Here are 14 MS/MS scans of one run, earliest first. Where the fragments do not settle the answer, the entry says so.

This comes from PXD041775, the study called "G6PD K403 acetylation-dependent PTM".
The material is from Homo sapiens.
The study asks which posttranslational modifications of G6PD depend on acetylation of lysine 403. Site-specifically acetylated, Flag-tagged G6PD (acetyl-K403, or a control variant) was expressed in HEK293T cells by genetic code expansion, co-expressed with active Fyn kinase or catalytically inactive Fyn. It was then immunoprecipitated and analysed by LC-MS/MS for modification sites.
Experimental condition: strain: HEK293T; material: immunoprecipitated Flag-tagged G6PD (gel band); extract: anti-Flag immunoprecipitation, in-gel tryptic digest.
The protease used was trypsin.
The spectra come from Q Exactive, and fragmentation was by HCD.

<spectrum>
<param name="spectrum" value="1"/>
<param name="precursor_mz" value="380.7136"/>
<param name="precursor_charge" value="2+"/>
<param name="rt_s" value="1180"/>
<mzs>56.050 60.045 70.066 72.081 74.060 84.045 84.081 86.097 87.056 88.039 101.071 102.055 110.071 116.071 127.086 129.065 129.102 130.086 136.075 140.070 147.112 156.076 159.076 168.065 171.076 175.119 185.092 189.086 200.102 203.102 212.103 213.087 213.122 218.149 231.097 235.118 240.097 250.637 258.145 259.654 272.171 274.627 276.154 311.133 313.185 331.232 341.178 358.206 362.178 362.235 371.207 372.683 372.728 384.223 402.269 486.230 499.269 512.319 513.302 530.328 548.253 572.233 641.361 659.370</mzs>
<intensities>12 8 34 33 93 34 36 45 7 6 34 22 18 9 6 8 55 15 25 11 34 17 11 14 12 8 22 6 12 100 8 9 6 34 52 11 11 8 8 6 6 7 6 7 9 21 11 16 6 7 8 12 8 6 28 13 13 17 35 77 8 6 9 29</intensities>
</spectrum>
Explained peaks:
mz,ion
74.06,a1
84.05,immonium E-H2O
84.08,immonium K-NH3
86.10,immonium L/I
101.07,immonium Q
102.06,immonium E
129.10,y1-H2O
130.09,y1-NH3
147.11,y1
200.10,internal QA
203.10,a2
213.09,b2-H2O
218.15,y2
231.10,b2
313.19,internal QAL
331.23,y3
384.22,internal QALA
402.27,y4
513.30,y5-NH3
530.33,y5
641.36,y6-H2O
659.37,y6
Peptide: TEQALAK - 0.99

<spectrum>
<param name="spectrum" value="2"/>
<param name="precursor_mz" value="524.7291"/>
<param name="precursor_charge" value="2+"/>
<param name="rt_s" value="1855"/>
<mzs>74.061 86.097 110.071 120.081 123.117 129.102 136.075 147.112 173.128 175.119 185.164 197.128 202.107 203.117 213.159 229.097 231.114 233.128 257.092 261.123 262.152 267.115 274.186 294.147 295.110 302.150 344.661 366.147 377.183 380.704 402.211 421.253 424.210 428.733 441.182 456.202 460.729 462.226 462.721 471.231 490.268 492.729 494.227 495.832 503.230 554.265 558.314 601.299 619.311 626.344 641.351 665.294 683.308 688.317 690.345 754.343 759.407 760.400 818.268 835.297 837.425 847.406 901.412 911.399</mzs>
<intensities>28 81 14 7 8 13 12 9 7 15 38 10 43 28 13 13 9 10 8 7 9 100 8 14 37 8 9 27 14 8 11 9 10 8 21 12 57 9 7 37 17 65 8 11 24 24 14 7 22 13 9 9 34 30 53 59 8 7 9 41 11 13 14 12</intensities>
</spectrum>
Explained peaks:
mz,ion
86.10,immonium L/I
120.08,immonium F
129.10,y1-H2O
147.11,y1
231.11,b2-CH4SO
261.12,y2-NH3
267.12,a2
295.11,b2
302.15,b3-CH4SO
366.15,b3
441.18,y3
492.73,precursor-CH4SO 2+
554.27,y4
665.29,y5-H2O
683.31,y5
754.34,y6
901.41,y7
Peptide: M(ox)FAEIM(diox)MK - 0.45 / M(ox)FAEIMM(diox)K - 0.45

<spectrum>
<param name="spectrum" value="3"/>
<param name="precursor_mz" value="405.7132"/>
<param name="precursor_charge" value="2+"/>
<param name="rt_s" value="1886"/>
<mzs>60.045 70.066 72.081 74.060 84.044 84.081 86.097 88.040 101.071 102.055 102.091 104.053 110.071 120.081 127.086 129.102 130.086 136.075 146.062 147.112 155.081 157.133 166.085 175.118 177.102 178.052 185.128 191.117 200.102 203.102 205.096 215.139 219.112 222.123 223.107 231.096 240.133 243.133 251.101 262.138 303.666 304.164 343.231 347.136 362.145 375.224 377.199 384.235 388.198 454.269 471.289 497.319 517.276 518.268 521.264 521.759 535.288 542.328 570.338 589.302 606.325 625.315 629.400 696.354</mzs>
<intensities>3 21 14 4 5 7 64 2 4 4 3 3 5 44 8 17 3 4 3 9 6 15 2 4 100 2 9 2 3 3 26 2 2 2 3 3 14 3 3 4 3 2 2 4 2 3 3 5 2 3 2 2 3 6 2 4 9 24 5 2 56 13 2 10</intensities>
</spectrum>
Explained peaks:
mz,ion
84.04,immonium Q-NH3
84.08,immonium K-NH3
86.10,immonium L/I
101.07,immonium Q
104.05,immonium M
120.08,immonium F
129.10,y1-H2O
130.09,y1-NH3
147.11,y1
177.10,a2
191.12,internal FA-CO
200.10,internal AQ
205.10,b2
219.11,internal FA
303.67,y5 2+
343.23,y3-CH4SO
347.14,internal AQM(ox)
377.20,y6 2+
471.29,y4-CH4SO
517.28,y4-H2O
535.29,y4
542.33,y5-CH4SO
589.30,y5-NH3
606.33,y5
Peptide: GFAQM(ox)LK - 0.95

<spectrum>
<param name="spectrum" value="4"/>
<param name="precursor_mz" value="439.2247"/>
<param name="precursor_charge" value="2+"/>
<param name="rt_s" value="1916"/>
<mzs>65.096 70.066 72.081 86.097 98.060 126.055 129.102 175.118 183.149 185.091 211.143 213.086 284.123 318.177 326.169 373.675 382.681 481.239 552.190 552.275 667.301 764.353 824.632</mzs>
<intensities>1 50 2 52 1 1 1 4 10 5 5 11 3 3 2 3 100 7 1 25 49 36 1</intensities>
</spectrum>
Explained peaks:
mz,ion
70.07,immonium P
86.10,immonium L/I
175.12,y1
183.15,a2
185.09,internal PD-CO
211.14,b2
213.09,internal PD
284.12,internal PDA
318.18,y2
326.17,b3
373.68,y6-H2O 2+
382.68,y6 2+
481.24,y3
552.28,y4
667.30,y5
764.35,y6
Peptide: LPDAYE(me)R - 0.90

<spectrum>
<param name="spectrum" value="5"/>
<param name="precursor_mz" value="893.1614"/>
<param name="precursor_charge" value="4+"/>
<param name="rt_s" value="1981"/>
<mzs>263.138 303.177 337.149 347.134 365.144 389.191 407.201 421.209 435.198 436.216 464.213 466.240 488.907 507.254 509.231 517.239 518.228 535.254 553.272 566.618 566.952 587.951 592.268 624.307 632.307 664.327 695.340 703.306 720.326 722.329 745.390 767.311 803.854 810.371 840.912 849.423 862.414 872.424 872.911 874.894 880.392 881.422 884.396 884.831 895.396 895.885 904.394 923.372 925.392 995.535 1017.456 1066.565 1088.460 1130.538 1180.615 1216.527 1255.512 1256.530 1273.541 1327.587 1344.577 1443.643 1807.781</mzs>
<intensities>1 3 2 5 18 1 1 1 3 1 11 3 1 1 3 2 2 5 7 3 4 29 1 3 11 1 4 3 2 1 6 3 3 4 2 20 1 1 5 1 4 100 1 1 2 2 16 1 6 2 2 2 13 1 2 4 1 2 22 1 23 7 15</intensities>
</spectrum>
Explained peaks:
mz,ion
263.14,internal YV
337.15,a3
347.13,b3-H2O
365.14,b3
421.21,internal SYVA
436.22,a4
464.21,b4
488.91,y13 3+
507.25,a5
517.24,b5-H2O
518.23,b5-NH3
535.25,b5
592.27,b6
632.31,y6
664.33,y12 2+
703.31,b7-NH3
720.33,b7
745.39,y7
881.42,y16-H2O 2+
895.40,b16 2+
995.54,y9
1066.57,y10
1180.62,y11
1255.51,b12
Peptide: NSYVAGQYDDAASYQRLN(deam)SHM(ox)NALHLGSQANR as its M+1 isotope - 0.60 / NSYVAGQYDDAASYQ(deam)RLNSHM(ox)NALHLGSQANR as its M+1 isotope - 0.20 / NSYVAGQYDDAASYQRLNSHM(ox)NALHLGSQANR as its M+2 isotope - 0.05

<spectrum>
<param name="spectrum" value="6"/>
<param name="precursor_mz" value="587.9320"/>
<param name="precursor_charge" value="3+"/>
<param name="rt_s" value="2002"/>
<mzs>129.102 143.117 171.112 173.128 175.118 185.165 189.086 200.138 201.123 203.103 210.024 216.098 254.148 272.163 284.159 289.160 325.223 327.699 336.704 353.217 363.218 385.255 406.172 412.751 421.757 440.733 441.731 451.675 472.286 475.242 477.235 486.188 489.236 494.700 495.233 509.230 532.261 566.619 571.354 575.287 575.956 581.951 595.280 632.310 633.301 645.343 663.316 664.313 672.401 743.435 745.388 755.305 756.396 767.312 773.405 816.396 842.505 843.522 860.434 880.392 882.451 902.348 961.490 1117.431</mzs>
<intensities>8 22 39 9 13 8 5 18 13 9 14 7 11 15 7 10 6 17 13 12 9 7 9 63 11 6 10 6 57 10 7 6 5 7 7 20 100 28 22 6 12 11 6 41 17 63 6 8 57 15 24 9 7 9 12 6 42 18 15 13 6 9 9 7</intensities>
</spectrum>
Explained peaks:
mz,ion
175.12,y1
200.14,a2
289.16,y2
451.68,b7 2+
475.24,y3
486.19,b8-H2O 2+
495.23,y8-H2O 2+
532.26,y4
595.28,b5
645.34,y5
755.31,b6
773.41,y6
860.43,y7
902.35,b7
1117.43,b9
Peptide: NIHE(me)SC(cam)M(ox)SQIGWNR - 0.85

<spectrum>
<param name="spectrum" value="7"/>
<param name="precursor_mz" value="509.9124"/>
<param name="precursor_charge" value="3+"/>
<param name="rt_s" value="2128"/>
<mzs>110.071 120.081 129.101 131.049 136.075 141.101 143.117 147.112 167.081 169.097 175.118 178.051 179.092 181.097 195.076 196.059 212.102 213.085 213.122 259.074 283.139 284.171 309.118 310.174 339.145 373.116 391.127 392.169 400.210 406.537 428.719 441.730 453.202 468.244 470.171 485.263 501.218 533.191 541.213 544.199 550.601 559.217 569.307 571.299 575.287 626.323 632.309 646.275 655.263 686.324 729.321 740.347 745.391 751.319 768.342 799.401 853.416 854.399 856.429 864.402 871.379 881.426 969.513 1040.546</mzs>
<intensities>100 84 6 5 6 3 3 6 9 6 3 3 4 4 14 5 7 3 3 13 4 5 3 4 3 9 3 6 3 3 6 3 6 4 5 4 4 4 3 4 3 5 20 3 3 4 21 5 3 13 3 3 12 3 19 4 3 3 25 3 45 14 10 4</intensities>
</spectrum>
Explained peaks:
mz,ion
110.07,immonium H
129.10,y1-H2O
141.10,internal PA-CO
147.11,y1
169.10,internal PA
212.10,internal NP
213.09,b2-CH4SO
259.07,b2-H2O
283.14,internal NPA
284.17,y2
373.12,b3-H2O
391.13,b3
400.21,y6 2+
428.72,y7 2+
470.17,b4-H2O
485.26,y8 2+
541.21,b5-H2O
559.22,b5
569.31,y10 2+
571.30,y4
626.32,y11 2+
655.26,b6-NH3
686.32,y5
729.32,b7
799.40,y6
856.43,y7
969.51,y8
1040.55,y9
Peptide: EM(ox)NPALGIDC(pam)LHK - 0.75

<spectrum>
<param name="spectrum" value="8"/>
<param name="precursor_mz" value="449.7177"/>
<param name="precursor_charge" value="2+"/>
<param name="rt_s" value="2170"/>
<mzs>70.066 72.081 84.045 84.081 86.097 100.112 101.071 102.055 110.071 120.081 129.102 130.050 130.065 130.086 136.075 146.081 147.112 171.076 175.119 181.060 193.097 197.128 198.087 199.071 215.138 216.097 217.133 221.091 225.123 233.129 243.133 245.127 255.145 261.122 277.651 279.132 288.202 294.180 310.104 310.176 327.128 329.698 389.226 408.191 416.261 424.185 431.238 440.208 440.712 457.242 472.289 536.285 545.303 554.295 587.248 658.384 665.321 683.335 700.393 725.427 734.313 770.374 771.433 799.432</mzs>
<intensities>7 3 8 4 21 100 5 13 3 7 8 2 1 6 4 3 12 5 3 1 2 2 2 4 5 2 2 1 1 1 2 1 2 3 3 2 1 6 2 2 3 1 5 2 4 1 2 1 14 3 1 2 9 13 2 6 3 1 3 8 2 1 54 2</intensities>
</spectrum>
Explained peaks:
mz,ion
70.07,immonium P
84.05,immonium E-H2O
84.08,immonium K-NH3
101.07,a1
102.06,immonium E
120.08,immonium F
129.10,y1-H2O
130.09,y1-NH3
147.11,y1
198.09,b2-H2O
199.07,b2-NH3
216.10,b2
277.65,y4 2+
294.18,y2
327.13,b3-H2O
408.19,internal P(ox)FF
440.71,precursor-H2O 2+
536.29,y4-H2O
554.30,y4
587.25,b5-H2O
665.32,y5-H2O
683.34,y5
734.31,b6-H2O
770.37,y6
Peptide: QSEP(ox)FFK - 0.45

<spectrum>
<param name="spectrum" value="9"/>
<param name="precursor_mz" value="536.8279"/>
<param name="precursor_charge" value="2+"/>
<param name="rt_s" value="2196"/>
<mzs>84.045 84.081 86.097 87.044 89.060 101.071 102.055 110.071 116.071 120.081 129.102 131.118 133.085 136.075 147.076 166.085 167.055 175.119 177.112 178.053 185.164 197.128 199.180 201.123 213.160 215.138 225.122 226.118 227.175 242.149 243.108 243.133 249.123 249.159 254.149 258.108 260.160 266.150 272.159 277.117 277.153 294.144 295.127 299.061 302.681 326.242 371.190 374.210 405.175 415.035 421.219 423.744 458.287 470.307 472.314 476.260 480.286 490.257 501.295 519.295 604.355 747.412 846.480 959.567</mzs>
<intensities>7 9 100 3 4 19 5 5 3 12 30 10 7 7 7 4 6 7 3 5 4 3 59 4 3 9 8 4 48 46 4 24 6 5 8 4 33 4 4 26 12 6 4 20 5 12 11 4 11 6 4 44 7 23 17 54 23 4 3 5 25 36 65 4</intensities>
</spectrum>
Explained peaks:
mz,ion
84.08,immonium K-NH3
86.10,immonium L/I
120.08,immonium F
175.12,y1
185.16,internal IV-CO
199.18,a2
213.16,internal IV
215.14,internal VE(me)-CO
225.12,internal VE(me)-H2O
227.18,b2
243.13,internal VE(me)
254.15,internal E(me)K-H2O
272.16,internal E(me)K
302.68,y5 2+
326.24,b3
374.21,y6 2+
423.74,y7 2+
476.26,y4
480.29,y8 2+
604.36,y5
747.41,y6
846.48,y7
959.57,y8
Peptide: IIVE(me)KPFGR - 0.90

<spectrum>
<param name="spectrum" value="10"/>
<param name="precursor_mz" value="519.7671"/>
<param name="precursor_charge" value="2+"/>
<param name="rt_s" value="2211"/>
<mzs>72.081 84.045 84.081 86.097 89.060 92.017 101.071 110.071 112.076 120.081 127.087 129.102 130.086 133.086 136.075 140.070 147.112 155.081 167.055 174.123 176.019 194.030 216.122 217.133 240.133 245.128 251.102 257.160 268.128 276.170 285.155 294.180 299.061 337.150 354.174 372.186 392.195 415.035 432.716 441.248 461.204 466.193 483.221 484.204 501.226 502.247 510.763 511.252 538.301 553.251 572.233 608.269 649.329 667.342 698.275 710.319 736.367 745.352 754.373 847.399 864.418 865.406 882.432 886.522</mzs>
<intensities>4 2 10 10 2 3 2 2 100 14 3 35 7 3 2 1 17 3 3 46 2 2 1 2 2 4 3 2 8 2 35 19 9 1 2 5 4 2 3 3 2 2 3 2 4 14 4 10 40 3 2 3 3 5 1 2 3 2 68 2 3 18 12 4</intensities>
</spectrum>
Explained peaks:
mz,ion
84.05,immonium E-H2O
84.08,immonium K-NH3
101.07,immonium Q
120.08,immonium F
129.10,a1
130.09,y1-NH3
147.11,y1
217.13,internal PF-CO
245.13,internal PF
257.16,a2
268.13,b2-NH3
276.17,y2-H2O
285.16,b2
294.18,y2
354.17,b3-H2O
372.19,b3
392.20,internal PFF
432.72,y7-H2O 2+
441.25,y3
461.20,internal SEPF
483.22,b4-H2O
484.20,b4-NH3
501.23,b4
510.76,precursor-H2O 2+
511.25,precursor-NH3 2+
538.30,y4
649.33,y5-H2O
667.34,y5
736.37,y6-H2O
745.35,b6
754.37,y6
864.42,y7-H2O
865.41,y7-NH3
882.43,y7
Peptide: K(fo)QSEPFFK - 0.90

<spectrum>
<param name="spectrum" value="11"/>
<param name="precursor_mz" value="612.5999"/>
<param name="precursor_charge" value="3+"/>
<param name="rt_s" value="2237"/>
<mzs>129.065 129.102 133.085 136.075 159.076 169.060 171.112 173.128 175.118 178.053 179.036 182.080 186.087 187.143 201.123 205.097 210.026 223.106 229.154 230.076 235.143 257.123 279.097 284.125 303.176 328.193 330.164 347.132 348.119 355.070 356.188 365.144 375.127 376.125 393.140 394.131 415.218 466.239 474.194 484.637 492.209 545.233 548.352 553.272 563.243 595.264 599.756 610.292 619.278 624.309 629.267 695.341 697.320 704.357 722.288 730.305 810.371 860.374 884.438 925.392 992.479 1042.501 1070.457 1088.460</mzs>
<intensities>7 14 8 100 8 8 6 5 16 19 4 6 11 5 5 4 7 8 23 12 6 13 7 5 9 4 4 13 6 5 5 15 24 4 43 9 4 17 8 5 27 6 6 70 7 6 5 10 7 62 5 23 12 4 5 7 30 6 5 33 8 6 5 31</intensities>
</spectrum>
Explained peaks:
mz,ion
129.07,internal AG
136.08,immonium Y
159.08,internal AS
171.11,internal VA
175.12,y1
186.09,internal GQ
230.08,b2
257.12,internal AGQ
279.10,internal YD
303.18,y2
365.14,a3
375.13,b3-H2O
393.14,b3
466.24,y3
474.19,b4-H2O
492.21,b4
545.23,b5-H2O
553.27,y4
563.24,b5
599.76,y10-H2O 2+
624.31,y5
695.34,y6
810.37,y7
925.39,y8
1070.46,y9-H2O
1088.46,y9
Peptide: (fo)-NSYVAGQYDDAASYQR - 0.70 / NS(fo)YVAGQYDDAASYQR - 0.15

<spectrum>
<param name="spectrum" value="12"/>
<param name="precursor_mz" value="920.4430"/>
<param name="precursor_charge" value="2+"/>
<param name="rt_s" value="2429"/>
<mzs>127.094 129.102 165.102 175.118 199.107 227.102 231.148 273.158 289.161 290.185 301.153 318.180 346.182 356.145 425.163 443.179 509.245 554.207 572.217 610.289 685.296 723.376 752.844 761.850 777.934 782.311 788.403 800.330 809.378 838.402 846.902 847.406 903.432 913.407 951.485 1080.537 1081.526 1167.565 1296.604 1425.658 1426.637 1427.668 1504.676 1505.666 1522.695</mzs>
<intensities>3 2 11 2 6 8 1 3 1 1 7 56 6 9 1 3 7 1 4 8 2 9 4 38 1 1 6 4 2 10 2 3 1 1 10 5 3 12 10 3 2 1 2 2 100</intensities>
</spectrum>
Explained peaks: none
Peptide: unidentified

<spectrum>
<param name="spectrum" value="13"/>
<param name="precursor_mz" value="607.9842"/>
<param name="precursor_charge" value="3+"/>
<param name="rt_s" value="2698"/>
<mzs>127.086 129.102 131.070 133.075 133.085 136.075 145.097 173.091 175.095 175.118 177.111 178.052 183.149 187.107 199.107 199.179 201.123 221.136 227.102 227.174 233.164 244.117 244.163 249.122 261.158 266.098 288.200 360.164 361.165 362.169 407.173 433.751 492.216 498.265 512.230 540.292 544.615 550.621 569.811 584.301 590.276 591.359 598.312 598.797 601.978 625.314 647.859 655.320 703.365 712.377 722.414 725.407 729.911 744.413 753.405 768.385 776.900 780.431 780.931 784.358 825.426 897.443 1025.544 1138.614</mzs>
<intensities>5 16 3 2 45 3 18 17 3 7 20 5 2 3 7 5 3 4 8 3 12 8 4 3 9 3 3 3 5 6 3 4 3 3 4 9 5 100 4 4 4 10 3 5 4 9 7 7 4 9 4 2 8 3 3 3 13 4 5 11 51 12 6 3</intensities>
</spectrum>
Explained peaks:
mz,ion
145.10,a2
173.09,b2
175.12,y1
512.23,internal PEEK(fo)
540.29,y4
550.62,y13 3+
569.81,y9 2+
584.30,y14 3+
601.98,precursor-H2O 3+
625.31,internal PEEK(fo)L
647.86,y10 2+
655.32,y5
712.38,y11 2+
768.39,y12-NH3 2+
776.90,y12 2+
784.36,y6
825.43,y13 2+
897.44,y7
1025.54,y8
1138.61,y9
Peptide: ATPEEK(fo)LKLEDFFAR - 0.90

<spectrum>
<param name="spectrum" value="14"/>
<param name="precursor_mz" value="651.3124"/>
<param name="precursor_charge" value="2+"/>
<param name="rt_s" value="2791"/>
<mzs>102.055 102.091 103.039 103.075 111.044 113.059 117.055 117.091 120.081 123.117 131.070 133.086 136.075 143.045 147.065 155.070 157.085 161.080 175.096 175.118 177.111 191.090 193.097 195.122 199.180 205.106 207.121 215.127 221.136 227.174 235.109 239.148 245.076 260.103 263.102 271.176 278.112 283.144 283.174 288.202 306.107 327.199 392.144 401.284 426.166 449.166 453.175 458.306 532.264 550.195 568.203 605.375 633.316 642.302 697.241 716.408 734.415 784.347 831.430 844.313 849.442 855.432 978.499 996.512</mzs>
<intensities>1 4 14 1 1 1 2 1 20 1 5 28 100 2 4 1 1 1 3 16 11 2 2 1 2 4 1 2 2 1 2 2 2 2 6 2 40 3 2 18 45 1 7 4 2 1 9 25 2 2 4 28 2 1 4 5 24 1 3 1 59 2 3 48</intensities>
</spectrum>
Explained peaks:
mz,ion
102.06,immonium E
120.08,immonium F
136.08,immonium Y
143.05,b2
175.12,y1
199.18,internal II-CO
227.17,internal II
245.08,internal DE
263.10,internal FD
271.18,y2-NH3
278.11,a3
288.20,y2
306.11,b3
392.14,internal FDE
401.28,y3
426.17,internal YFD
449.17,internal DEFG
453.18,b4
458.31,y4
550.20,b5-H2O
568.20,b5
605.38,y5
642.30,precursor-H2O 2+
697.24,b6
716.41,y6-H2O
734.42,y6
831.43,y7-H2O
844.31,b7
849.44,y7
978.50,y8-H2O
996.51,y8
Peptide: (fo)-GGYFDEFGIIR - 0.90